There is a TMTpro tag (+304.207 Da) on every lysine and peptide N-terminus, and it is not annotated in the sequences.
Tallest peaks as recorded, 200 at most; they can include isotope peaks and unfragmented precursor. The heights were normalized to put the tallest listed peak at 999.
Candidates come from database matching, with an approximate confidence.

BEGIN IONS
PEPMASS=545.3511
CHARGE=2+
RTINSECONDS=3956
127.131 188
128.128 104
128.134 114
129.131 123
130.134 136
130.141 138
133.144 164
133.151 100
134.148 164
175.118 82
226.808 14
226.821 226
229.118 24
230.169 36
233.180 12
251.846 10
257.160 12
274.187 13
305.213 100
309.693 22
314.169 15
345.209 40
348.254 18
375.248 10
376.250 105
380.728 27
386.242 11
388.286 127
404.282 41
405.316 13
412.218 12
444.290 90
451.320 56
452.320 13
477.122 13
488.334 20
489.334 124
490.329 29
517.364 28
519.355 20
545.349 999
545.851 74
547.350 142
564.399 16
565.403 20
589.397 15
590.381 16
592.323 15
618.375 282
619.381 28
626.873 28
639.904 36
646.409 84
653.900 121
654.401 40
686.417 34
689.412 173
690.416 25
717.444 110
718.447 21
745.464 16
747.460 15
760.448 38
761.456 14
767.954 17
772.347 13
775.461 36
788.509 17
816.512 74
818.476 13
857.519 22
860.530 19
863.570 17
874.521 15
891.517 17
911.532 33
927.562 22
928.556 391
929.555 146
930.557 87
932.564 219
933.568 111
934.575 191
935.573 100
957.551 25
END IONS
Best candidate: VLEAVVR 98%
Modifications: only the fixed ones
Molecular formula: C43[13C]7H89N11[15N]2O13
Calculated mass: 1088.6878 Da
Error: -0.2 ppm
Matched intensity: 46%
Protein match: histidine kinase (Bd2838, Q6MJE0)
Protein positions: 468-474
Observed mass: 1088.688 Da
Residues whose order the peaks leave open: none
Peak annotations: reporter 127.13, reporter 128.13, reporter 128.13, reporter 129.13, reporter 130.13, reporter 130.14, reporter 133.14, reporter 133.15, reporter 134.15, y1 175.12, y2-NH3 257.16, y2 274.19, cleaved tag 305.21, b1 404.28, y4 444.29, b2 517.36, precursor++ 545.35, precursor++ iso1 545.85, b3 646.41, y6 686.42, b4 717.44, b4 iso1 718.45, b5 816.51

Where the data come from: The sample analysed here came from Bdellovibrio bacteriovorus HD100. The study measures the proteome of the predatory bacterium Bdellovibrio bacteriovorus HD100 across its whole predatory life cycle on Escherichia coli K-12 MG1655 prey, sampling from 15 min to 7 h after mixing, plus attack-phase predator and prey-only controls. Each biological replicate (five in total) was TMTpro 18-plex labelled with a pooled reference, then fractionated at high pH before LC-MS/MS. Recorded for this sample: strain: HD100 and K-12 MG1655; material: cell pellet; genotype: wild type; medium: Ca/HEPES buffer. The sample was digested using trypsin. MS instrument: Orbitrap Fusion Lumos.